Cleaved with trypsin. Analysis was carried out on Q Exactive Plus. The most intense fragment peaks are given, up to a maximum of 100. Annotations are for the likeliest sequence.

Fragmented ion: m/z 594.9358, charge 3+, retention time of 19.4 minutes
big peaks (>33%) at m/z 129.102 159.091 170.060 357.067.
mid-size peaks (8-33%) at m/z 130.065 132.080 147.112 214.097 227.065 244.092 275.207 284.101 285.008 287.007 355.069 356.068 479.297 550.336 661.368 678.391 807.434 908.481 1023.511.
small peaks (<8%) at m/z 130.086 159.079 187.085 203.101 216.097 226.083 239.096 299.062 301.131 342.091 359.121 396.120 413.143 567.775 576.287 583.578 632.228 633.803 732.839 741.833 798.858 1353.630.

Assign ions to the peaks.
147.112: y1
275.207: y2
479.297: y4
550.336: y5
678.391: y6
807.434: y7
908.481: y8
1023.511: y9
576.287: y10++
633.803: y11++
1353.630: y12
741.833: y13++
798.858: y14++
301.131: b2
632.228: b5
129.102: y1-H2O
130.086: y1-NH3
661.368: y6-NH3
567.775: y10-NH3++
732.839: y13-H2O++
284.101: b2-NH3
413.143: b3-NH3
216.097: internal NE-CO
226.083: internal NE-H2O
244.092: internal NE
359.121: internal DQD
159.091: W immonium

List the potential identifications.
WNESDQDTEQAGFKK - near certain, 99%

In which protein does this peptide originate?
Uncharacterized protein (XELAEV_18013593mg, A0A974DPY9), residues 242 to 256 (other genes whose proteins hold it: 1).

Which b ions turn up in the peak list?
b2 and b5.

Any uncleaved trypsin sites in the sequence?
Yes, 1; the enzyme did not cut after K14.